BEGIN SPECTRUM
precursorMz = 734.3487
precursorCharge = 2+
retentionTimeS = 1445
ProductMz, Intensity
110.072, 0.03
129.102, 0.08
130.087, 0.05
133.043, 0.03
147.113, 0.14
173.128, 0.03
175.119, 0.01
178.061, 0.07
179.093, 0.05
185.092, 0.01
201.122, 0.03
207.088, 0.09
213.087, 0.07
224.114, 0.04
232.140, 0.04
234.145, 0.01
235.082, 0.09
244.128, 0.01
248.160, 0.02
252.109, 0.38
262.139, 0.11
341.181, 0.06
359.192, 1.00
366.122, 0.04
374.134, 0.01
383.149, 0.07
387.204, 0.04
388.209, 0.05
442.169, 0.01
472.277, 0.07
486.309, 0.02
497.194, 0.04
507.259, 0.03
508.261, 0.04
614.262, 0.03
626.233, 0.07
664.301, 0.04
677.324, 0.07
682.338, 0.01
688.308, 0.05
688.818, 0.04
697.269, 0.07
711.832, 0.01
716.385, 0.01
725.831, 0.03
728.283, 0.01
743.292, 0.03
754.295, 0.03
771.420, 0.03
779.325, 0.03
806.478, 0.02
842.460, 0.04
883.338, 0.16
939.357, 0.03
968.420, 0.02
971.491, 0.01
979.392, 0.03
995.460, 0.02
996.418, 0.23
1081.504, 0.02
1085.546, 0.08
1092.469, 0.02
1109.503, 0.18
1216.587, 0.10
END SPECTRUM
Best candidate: [Carbamidomethyl]-GHMNEAGELIPDK
Probability: 0.75
Next best: GH[Carbamidomethyl]MNEAGELIPDK (0.05)
Localization is not certain.
Protein's organism: Psylliodes chrysocephalus
Observed mass: 1466.683 Da
Labelled peaks (best match): {"y1": 147.113, "y2": 262.139, "y3": 359.192, "y4": 472.277, "y7": 771.420, "y8": 842.460, "y10": 1085.546, "y11": 1216.587, "y12 2+": 677.324, "b2": 252.109, "b3": 383.149, "b4": 497.194, "b5": 626.233, "b6": 697.269, "b7": 754.295, "b8": 883.338, "b8 2+": 442.169, "b9": 996.418, "b10": 1109.503, "y1-H2O": 129.102, "y1-NH3": 130.087, "y2-H2O": 244.128, "y3-H2O": 341.181, "b9-NH3": 979.392, "b10-NH3": 1092.469, "a2": 224.114, "a9": 968.420, "a10": 1081.504, "parent-NH3 2+": 725.831, "PD-CO internal": 185.092, "PD internal": 213.087, "Imm-H": 110.072}

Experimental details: The sample was taken from Psylliodes chrysocephalus. Conditions of this sample: material: whole body, adult females (pool of 4). The proteins had been digested by trypsin. Fragmentation: HCD; instrument: Q Exactive.